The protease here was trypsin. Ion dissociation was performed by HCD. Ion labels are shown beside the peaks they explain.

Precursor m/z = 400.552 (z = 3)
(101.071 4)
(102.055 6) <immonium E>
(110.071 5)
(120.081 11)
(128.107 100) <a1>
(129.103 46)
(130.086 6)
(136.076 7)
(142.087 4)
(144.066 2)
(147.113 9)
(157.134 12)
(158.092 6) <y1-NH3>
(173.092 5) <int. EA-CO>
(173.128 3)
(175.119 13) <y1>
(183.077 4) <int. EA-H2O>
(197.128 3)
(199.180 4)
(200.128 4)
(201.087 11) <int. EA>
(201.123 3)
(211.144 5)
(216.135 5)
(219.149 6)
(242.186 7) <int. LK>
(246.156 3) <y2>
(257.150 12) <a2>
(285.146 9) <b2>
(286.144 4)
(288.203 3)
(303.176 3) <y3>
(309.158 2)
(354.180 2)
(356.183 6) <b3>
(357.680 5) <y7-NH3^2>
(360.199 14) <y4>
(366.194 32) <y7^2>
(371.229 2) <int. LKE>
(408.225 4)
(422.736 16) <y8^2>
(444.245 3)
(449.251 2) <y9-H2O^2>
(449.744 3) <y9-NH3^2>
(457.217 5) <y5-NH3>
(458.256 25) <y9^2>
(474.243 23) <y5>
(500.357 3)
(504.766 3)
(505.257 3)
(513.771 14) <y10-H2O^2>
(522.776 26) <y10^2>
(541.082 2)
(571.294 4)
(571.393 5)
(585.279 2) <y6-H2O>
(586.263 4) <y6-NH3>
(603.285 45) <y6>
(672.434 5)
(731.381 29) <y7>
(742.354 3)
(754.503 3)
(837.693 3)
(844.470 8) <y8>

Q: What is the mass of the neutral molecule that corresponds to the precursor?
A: 1198.634 Da = 3 × (m/z − 1.00728).

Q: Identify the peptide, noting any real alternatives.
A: [Acetyl]-LEALKENGGAR
Confidence in the match: 0.99